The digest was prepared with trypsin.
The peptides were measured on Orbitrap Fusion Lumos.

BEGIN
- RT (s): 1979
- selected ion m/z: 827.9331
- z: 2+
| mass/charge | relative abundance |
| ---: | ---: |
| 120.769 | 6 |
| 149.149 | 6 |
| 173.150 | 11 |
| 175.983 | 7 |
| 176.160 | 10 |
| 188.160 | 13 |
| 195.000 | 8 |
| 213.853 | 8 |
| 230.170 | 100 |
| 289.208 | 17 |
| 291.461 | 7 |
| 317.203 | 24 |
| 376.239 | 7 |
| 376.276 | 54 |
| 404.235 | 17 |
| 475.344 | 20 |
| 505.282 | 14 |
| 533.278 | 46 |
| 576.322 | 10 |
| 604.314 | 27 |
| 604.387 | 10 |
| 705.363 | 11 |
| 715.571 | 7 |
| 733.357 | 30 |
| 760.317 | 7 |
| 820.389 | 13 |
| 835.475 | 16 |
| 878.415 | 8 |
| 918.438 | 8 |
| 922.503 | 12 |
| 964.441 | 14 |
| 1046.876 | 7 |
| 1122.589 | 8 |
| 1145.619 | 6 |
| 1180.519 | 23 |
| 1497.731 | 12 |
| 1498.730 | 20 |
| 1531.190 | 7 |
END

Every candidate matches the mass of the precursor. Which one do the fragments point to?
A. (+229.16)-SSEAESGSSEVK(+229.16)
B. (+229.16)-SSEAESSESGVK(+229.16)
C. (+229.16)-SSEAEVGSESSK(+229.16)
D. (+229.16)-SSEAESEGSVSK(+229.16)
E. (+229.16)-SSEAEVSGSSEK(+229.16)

A, sequence (+229.16)-SSEAESGSSEVK(+229.16). Matched b and y ions stand at 14 for A, 12 for B, 8 for C, 10 for D and 8 for E.

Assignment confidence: high
Assigned peaks: [(376.276, "y(1)"), (475.344, "y(2)"), (604.387, "y(3)"), (835.475, "y(6)"), (922.503, "y(7)"), (1122.589, "y(9)"), (317.203, "b(1)"), (404.235, "b(2)"), (533.278, "b(3)"), (604.314, "b(4)"), (733.357, "b(5)"), (820.389, "b(6)"), (964.441, "b(8)"), (1180.519, "b(10)"), (289.208, "a(1)"), (376.239, "a(2)"), (505.282, "a(3)"), (576.322, "a(4)"), (705.363, "a(5)"), (230.170, "whole tag")]